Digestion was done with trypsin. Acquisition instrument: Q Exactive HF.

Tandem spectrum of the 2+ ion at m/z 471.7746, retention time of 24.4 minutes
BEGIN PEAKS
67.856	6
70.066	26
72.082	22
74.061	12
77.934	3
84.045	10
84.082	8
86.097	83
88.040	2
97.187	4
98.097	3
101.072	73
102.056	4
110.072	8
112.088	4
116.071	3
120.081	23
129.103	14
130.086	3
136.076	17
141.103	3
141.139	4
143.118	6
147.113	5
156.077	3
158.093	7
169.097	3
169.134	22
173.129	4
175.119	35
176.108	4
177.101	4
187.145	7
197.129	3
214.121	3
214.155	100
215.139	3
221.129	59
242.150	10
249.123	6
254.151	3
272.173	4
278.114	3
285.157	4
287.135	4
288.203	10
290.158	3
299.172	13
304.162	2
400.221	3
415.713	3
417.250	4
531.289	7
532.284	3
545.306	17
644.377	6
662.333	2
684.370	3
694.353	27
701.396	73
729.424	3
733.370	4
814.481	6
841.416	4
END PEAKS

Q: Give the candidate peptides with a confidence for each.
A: [Carbamidomethyl]-AIGVGAIER (good, 85%)

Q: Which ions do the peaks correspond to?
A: immonium V at 72.082; immonium E-H2O at 84.045; immonium L/I at 86.097; a(1) at 101.072; immonium E at 102.056; immonium R-NH3 at 112.088; y(1)-NH3 at 158.093; y(1) at 175.119; int(GVG) at 214.121; a(2) at 214.155; b(2) at 242.150; int(GVGA) at 285.157; y(2)-NH3 at 287.135; b(3) at 299.172; y(2) at 304.162; y(3)-NH3 at 400.221; y(3) at 417.250; y(5) at 545.306; y(6) at 644.377; y(7)-NH3 at 684.370; y(7) at 701.396; y(8) at 814.481